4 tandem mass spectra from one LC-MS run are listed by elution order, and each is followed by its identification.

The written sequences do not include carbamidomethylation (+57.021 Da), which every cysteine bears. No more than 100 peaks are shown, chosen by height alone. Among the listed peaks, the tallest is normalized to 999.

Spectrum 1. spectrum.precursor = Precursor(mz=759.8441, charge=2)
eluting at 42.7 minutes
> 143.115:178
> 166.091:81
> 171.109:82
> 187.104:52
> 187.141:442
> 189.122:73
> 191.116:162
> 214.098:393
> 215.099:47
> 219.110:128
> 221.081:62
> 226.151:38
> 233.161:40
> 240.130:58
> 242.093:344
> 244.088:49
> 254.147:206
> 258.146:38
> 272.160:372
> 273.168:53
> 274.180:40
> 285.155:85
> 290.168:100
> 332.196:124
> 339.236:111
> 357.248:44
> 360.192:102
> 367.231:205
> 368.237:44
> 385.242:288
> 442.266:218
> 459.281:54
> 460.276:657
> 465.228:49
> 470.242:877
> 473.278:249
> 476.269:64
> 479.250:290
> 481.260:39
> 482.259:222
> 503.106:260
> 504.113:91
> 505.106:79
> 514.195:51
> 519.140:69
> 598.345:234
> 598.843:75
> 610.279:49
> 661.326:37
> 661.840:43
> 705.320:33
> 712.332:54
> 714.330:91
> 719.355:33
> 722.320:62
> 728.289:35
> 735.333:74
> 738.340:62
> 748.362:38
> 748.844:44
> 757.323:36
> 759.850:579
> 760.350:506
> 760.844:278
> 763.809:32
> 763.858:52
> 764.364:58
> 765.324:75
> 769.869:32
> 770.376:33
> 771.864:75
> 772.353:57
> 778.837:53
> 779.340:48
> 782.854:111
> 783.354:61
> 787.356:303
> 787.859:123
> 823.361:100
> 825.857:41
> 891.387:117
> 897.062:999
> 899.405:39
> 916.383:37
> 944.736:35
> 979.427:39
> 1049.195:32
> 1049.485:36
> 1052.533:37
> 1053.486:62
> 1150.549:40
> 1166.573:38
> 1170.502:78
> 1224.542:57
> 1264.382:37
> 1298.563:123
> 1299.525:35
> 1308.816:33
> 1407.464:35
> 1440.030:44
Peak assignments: 360.192 (y3), 705.320 (y6), 891.387 (y8), 481.260 (b4-H2O), 759.850 (precursor++), 760.350 (precursor++ iso1), 760.844 (precursor++ iso2)
Candidate peptides: {"WLQAEGETEDGQR": "strong, 90%"}
Formula: C63H95N19O25 | Intensity explained: 13% | Bonds covered: 3 of 12 | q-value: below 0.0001 | Neutral mass: 1517.674 Da | Residues the ladder does not order: W1-E5, G6-E7, T8-D10, G11-R13

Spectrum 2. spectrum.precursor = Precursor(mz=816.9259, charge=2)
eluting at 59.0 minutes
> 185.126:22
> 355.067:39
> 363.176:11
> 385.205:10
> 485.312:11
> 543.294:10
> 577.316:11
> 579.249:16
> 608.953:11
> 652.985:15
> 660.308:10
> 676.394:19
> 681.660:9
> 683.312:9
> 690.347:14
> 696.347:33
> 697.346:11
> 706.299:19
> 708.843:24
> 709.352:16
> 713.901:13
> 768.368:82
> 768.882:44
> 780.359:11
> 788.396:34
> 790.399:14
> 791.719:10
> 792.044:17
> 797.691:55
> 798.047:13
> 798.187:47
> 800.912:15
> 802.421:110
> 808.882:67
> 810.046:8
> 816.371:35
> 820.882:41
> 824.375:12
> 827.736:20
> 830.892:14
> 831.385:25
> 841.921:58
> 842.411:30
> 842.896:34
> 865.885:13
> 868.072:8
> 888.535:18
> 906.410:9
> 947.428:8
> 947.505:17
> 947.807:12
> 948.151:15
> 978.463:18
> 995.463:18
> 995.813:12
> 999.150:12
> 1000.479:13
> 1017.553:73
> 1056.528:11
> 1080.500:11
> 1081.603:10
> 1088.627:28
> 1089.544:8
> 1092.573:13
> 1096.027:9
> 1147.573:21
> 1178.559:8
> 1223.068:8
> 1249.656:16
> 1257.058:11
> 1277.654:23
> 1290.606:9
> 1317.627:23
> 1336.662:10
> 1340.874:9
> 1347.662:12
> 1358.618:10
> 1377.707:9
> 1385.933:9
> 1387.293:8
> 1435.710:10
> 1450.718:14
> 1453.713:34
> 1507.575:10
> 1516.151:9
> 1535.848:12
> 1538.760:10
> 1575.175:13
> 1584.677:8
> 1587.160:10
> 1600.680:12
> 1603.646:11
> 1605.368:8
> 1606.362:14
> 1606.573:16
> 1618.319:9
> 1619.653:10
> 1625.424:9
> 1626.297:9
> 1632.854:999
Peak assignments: 577.316 (y5), 676.394 (y6), 888.535 (y8), 1088.627 (y10), 1377.707 (y12), 185.126 (b2), 385.205 (b4), 1056.528 (b10)
Candidate peptides: {"IAAECAELVVTDTIK": "strong, 90%"}
Formula: C70H121N17O25S | Intensity explained: 4% | Bonds covered: 7 of 14 | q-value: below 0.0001 | Neutral mass: 1631.837 Da | Residues the ladder does not order: I1-A2, A6-E7, L8-V9, T11-K15

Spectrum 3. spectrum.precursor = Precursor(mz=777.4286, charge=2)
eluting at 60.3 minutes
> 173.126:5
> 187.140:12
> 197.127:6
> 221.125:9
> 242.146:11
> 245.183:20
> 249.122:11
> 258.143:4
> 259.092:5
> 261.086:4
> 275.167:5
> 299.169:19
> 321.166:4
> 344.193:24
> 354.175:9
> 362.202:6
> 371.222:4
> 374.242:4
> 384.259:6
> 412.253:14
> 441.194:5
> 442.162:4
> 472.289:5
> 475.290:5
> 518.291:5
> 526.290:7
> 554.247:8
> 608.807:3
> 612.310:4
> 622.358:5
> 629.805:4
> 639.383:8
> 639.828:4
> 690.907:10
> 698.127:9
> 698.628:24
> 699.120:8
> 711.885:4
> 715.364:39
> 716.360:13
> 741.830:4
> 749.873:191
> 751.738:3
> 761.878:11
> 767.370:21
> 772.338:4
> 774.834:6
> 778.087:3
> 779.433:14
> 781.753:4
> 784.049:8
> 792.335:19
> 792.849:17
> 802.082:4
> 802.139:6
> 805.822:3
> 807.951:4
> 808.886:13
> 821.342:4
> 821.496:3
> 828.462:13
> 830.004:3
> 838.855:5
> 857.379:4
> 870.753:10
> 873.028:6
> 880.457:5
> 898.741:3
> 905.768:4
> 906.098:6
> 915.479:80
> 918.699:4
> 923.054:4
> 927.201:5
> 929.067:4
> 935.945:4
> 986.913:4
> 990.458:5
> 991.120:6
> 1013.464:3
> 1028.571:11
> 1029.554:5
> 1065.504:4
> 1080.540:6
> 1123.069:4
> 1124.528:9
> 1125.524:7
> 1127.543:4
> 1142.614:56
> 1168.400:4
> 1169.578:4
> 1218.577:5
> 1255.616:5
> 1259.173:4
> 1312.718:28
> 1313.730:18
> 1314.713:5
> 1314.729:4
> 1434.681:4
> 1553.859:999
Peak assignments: 275.167 (y2), 374.242 (y3), 715.364 (y6), 828.462 (y7), 915.479 (y8), 1028.571 (y9), 1142.614 (y10), 1312.718 (y12), 242.146 (b2), 299.169 (b3), 412.253 (b4), 526.290 (b5), 639.383 (b6), 258.143 (y2-NH3), 711.885 (y13-H2O++), 622.358 (b6-NH3), 821.496 (b8-H2O), 384.259 (a4), 1553.859 (precursor), 1313.730 (y12 iso1), 1314.729 (y12 iso2)
Candidate peptides: {"LQGINISLPDEVQK": "very strong, 99%"}
Formula: C68H116N18O23 | Intensity explained: 65% | Bonds covered: 9 of 13 | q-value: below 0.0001 | Neutral mass: 1552.843 Da | Residues the ladder does not order: L1-Q2, P9-E11, Q13-K14

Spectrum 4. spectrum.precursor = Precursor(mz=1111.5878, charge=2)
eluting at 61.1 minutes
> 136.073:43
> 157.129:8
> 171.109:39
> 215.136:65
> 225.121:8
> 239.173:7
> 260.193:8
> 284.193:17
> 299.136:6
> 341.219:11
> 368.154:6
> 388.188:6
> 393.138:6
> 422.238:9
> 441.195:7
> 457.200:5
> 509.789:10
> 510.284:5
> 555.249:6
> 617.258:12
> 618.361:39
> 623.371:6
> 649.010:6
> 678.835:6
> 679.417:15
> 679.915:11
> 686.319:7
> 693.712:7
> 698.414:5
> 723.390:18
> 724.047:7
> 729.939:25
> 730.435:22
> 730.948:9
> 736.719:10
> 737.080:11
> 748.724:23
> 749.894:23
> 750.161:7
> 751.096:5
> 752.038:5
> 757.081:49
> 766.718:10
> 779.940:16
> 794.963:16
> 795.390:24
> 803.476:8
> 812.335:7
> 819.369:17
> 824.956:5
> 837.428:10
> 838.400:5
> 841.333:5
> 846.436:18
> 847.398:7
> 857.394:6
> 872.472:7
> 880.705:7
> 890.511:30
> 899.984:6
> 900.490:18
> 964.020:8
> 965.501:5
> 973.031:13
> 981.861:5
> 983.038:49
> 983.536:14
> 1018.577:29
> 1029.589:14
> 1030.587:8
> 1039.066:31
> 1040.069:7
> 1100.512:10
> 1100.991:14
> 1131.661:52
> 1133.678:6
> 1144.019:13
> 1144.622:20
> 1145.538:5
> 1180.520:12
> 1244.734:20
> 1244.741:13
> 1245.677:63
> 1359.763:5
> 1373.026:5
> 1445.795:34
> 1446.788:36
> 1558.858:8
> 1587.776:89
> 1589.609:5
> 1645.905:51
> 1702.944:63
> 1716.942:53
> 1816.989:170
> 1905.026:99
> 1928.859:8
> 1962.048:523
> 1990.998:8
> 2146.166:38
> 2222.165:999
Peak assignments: 422.238 (y4), 618.361 (y6), 803.476 (y8), 890.511 (y9), 1018.577 (y10), 509.789 (y10++), 1131.661 (y11), 1244.734 (y12), 679.417 (y13++), 729.939 (y14++), 1702.944 (y16), 1816.989 (y17), 899.984 (y17-H2O++), 900.490 (y17-NH3++), 1962.048 (y18-H2O), 225.121 (b2-H2O), 388.188 (b3-H2O), 617.258 (b5-H2O), 1587.776 (b14-NH3), 215.136 (a2), 679.915 (y13++ iso1), 730.435 (y14++ iso1)
Candidate peptides: {"ELYNDETLLIQSGKPVGAFK": "strong, 90%"}
Formula: C101H160N24O32 | Intensity explained: 36% | Bonds covered: 11 of 19 | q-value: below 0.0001 | Neutral mass: 2221.161 Da | Residues the ladder does not order: E1-Y3, D5-E6, G13-K14, P15-V16, G17-K20

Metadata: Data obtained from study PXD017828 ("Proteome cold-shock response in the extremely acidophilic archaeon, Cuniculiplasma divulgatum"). The sample material stems from Cuniculiplasma divulgatum. Experimental condition: strain: S5 (JCM 30642T); material: cells; medium: modified DSMZ medium 88. The peptides come from proteins digested with trypsin.